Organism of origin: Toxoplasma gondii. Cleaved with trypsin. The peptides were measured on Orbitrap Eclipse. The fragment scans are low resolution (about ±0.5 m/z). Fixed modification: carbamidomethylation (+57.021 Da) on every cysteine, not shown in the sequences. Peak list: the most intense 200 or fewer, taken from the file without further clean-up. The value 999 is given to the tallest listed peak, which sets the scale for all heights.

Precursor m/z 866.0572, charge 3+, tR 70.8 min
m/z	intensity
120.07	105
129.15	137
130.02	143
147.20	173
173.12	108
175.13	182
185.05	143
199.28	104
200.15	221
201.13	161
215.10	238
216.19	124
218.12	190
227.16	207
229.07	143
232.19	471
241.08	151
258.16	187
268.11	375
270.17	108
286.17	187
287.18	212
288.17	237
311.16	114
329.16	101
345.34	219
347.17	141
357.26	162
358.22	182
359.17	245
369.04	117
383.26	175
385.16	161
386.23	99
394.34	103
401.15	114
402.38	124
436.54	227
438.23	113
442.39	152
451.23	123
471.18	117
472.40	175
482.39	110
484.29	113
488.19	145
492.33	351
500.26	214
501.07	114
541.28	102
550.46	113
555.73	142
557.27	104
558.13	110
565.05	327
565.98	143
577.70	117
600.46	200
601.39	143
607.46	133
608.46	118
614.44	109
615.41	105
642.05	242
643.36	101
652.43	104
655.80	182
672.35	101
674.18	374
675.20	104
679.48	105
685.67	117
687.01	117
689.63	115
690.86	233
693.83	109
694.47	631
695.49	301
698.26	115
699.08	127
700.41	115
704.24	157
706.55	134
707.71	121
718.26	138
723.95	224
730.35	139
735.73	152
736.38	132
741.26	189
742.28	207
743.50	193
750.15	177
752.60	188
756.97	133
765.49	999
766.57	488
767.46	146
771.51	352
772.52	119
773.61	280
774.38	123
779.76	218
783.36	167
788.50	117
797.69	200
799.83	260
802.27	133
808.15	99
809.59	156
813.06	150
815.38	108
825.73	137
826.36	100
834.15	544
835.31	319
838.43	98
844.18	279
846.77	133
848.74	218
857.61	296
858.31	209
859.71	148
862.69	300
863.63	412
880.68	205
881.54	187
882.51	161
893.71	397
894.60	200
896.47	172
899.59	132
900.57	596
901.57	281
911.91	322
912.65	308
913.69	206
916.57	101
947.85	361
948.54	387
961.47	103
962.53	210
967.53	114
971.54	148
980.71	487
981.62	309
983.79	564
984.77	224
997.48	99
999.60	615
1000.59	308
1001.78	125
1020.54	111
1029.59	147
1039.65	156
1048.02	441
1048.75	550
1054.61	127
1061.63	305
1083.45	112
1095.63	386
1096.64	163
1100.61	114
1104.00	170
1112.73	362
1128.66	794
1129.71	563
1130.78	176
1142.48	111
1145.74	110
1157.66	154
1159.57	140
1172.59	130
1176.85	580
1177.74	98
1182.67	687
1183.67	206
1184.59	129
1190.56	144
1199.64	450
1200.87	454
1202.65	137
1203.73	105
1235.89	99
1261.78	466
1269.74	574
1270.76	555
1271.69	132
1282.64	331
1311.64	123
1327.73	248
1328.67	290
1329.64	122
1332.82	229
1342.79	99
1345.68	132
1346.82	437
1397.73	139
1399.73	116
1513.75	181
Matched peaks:
232.19: y2
345.34: y3
492.33: y4
565.05: b9++
607.46: y5
694.47: y6
695.49: y6 isotope
765.49: y7
766.57: y7 isotope
771.51: b6
772.52: b6 isotope
893.71: y8
894.60: y8 isotope
900.57: b7
901.57: b7 isotope
916.57: b16++
980.71: y9
981.62: y9 isotope
999.60: b8
1000.59: b8 isotope
1095.63: y10
1096.64: y10 isotope
1128.66: b9
1129.71: b9 isotope
1182.67: y11
1183.67: y11 isotope
1199.64: b10
1269.74: y12
1270.76: y12 isotope
1327.73: b11
1397.73: y13
Potential peptides: {"SDRPWEEVEAQSSDSQASDFLGR": "confident, 99%"}
PTMs: none
Molecular formula: C108H162N32O43
Monoisotopic mass: 2595.1474 Da
Precursor mass error: +0.9 ppm
Share of listed intensity explained: 29%
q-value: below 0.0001
Residues the ladder does not order: S1-E6, G22-R23